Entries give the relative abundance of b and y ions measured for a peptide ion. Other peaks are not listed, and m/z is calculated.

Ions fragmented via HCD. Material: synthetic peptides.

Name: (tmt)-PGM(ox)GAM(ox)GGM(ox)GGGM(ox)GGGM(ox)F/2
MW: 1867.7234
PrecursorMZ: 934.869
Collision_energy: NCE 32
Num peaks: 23
313.12 100 y2+
370.14 36 y3+
384.24 18 b2+
427.16 19 y4+
484.19 72 y5+
531.28 39 b3+
588.30 20 b4+
631.22 26 y6+
659.34 83 b5+
688.24 33 y7+
745.26 13 y8+
802.29 35 y9+
806.37 83 b6+
863.40 34 b7+
920.42 68 b8+
1063.36 11 y12+
1067.45 79 b9+
1124.47 28 b10+
1181.50 48 b11+
1238.52 40 b12+
1385.55 29 b13+
1442.57 10 b14+
1499.59 11 b15+

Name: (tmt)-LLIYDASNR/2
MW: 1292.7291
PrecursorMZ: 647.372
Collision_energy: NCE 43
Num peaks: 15
175.12 43 y1+
289.16 6 y2+
343.25 68 b1+
376.19 6 y3+
447.23 100 y4+
456.34 64 b2+
562.26 6 y5+
569.42 36 b3+
725.32 8 y6+
732.49 6 b4+
838.41 8 y7+
847.51 27 b5+
918.55 4 b6+
951.49 10 y8+
1005.58 1 b7+

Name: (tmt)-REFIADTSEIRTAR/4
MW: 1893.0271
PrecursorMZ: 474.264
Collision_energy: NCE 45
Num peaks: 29
175.12 71 y1+
193.64 24 b1++
246.16 15 y2+
252.16 5 y4++
258.16 33 b2++
308.70 84 y5++
331.69 25 b3++
347.20 39 y3+
373.22 3 y6++
386.27 5 b1+
388.24 18 b4++
416.74 8 y7++
423.76 21 b5++
467.26 43 y8++
481.27 100 b6++
515.31 3 b2+
524.77 9 y9++
531.79 10 b7++
550.30 1 b12+++
560.29 17 y10++
573.98 1 b13+++
575.31 7 b8++
616.83 5 y11++
639.83 2 b9++
662.38 4 b3+
690.37 2 y12++
775.47 3 b4+
846.50 2 b5+
961.53 5 b6+

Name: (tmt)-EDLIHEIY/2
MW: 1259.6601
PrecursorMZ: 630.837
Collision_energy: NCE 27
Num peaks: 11
182.08 2 y1+
295.17 2 y2+
419.24 26 b5++
474.24 3 b2+
483.76 100 b6++
540.30 39 b7++
561.27 4 y4+
587.32 4 b3+
700.41 21 b4+
837.47 7 b5+
966.51 4 b6+

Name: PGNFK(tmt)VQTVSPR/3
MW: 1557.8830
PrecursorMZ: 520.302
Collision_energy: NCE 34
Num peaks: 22
155.08 35 b2+
175.12 7 y1+
269.12 48 b3+
272.17 10 y2+
344.19 1 y6++
359.20 19 y3+
387.23 100 b5++
416.19 9 b4+
436.76 25 b6++
458.27 26 y4+
500.79 11 b7++
551.32 3 b8++
559.32 70 y5+
572.36 48 y8++
644.37 1 b10++
645.89 29 y9++
687.38 55 y6+
702.91 32 y10++
731.42 70 y11++
773.45 3 b5+
786.45 25 y7+
872.52 2 b6+

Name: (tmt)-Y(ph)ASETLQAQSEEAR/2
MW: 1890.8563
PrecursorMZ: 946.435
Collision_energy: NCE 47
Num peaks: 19
175.12 100 y1+
246.16 91 y2+
375.20 28 y3+
473.20 84 b1+
504.24 8 y4+
544.24 36 b2+
591.27 16 y5+
631.27 30 b3+
719.33 8 y6+
760.31 51 b4+
790.37 17 y7+
861.36 34 b5+
918.43 5 y8+
974.44 9 b6+
1031.51 11 y9+
1102.50 9 b7+
1132.56 10 y10+
1348.63 4 y12+
1419.67 6 y13+

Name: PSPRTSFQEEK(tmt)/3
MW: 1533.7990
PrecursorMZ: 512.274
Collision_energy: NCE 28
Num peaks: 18
185.09 23 b2+
376.28 18 y1+
381.71 3 y4++
387.20 3 b7++
438.25 2 b4+
451.23 16 b8++
505.32 20 y2+
515.75 11 b9++
580.27 6 b10++
626.33 3 b6+
627.34 2 y8++
634.36 26 y3+
675.86 100 y9++
719.38 36 y10++
762.42 4 y4+
773.39 8 b7+
901.45 3 b8+
1030.50 1 b9+

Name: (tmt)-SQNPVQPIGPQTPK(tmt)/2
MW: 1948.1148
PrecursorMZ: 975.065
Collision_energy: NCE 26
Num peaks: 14
445.26 9 b2+
473.33 55 y2+
559.30 36 b3+
574.38 9 y3+
755.42 27 b5+
799.49 18 y5+
856.51 45 y6+
883.48 100 b6+
1066.65 91 y8+
1093.62 36 b8+
1150.64 18 b9+
1194.70 9 y9+
1390.83 18 y11+
1476.80 18 b12+

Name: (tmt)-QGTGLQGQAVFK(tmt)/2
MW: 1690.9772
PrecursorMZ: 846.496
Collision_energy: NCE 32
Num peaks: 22
358.23 68 b1+
376.28 99 y1+
415.25 22 b2+
516.30 33 b3+
523.34 81 y2+
573.32 23 b4+
622.41 36 y3+
686.40 44 b5+
693.45 44 y4+
814.46 100 b6+
821.51 12 y5+
871.48 14 b7+
878.53 64 y6+
999.54 34 b8+
1006.59 33 y7+
1070.58 53 b9+
1119.67 15 y8+
1169.65 62 b10+
1176.69 33 y9+
1277.74 12 y10+
1316.72 34 b11+
1334.76 63 y11+